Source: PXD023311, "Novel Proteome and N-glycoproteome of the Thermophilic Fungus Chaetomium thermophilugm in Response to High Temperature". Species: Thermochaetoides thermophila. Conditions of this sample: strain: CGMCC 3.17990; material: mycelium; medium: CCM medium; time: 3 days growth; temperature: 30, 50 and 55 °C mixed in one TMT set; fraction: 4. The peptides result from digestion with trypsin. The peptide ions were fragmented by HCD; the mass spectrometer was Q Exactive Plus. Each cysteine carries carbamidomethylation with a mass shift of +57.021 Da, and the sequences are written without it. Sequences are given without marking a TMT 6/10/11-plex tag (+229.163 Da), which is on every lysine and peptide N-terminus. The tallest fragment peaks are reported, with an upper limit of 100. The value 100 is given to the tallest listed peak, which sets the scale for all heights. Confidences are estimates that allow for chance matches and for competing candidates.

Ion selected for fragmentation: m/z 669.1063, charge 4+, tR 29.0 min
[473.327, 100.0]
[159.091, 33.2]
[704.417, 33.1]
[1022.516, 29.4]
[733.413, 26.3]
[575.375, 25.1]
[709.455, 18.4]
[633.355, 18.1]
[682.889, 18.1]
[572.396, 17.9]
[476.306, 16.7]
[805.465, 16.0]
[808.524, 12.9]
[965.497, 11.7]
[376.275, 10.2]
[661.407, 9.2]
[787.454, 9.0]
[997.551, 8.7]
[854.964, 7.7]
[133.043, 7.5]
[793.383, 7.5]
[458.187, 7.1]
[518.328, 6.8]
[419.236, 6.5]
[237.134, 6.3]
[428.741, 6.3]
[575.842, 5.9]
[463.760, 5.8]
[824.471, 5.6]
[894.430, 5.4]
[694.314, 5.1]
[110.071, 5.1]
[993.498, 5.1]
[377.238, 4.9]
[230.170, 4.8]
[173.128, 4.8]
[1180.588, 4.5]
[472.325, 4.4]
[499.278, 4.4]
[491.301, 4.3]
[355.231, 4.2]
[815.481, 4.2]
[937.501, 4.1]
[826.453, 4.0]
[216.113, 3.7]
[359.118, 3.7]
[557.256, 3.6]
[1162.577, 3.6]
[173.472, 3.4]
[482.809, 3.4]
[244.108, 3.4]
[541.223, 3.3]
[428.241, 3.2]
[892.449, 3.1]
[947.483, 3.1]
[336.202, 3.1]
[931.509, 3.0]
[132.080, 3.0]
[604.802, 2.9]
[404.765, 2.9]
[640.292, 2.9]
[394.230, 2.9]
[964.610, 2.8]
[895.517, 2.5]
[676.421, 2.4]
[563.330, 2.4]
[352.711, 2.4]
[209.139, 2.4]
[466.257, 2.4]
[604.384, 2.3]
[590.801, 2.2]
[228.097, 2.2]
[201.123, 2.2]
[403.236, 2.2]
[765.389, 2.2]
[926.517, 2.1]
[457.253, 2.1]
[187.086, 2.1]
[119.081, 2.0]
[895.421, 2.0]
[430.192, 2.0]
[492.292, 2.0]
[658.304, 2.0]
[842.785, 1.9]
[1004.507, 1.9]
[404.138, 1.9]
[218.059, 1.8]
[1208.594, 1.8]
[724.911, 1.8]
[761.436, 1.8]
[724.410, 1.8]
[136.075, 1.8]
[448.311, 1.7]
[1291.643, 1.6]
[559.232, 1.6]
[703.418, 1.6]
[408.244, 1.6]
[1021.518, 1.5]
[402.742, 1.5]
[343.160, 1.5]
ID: FVVETCGWTVDDAGVVHVPK
ID confidence: 0.99
Lower-ranked matches: nothing close
Calculated monoisotopic mass: 2672.4038 Da | Intensity explained: 74% | Cleavages seen: 18 of 19 | Source protein: Eukaryotic translation initiation factor 3 subunit K (CTHT_0019100, G0S2Z7) | Location: 196-215 | Taxon: Chaetomium thermophilum | Observed mass: 2672.396 Da | Order not fixed by the main ion series: G14-V15
Fragment assignments: y2 (473.33), immonium W (159.09), b4 (704.42), b7 (1022.52), y12^2 (733.41), b3 (575.38), y4 (709.46), y10^2 (633.36), y11^2 (682.89), y3 (572.40), b2 (476.31), b5 (805.47), y5 (808.52), b6 (965.50), y1 (376.28), b5-H2O (787.45), y14^2 (854.96), immonium C(cam) (133.04), y8^2 (518.33), internal VH (237.13), y9^2 (575.84), immonium H (110.07), b1 (377.24), intact tag (230.17), internal TV-CO (173.13), y4^2 (355.23), a6 (937.50), y13^2 (826.45), internal GW-CO (216.11), internal DDAG (359.12), y7^2 (482.81), internal GW (244.11), b6-H2O (947.48), internal VVH (336.20), y5^2 (404.77), y7 (964.61), a4 (676.42), internal VH-CO (209.14), internal TV (201.12), b7-H2O (1004.51), internal CGW (404.14), internal CG (218.06), b8 (1208.59), y12-H2O^2 13C (724.91), y12-H2O^2 (724.41), a2 (448.31), b9-H2O (1291.64), internal DAGV (343.16)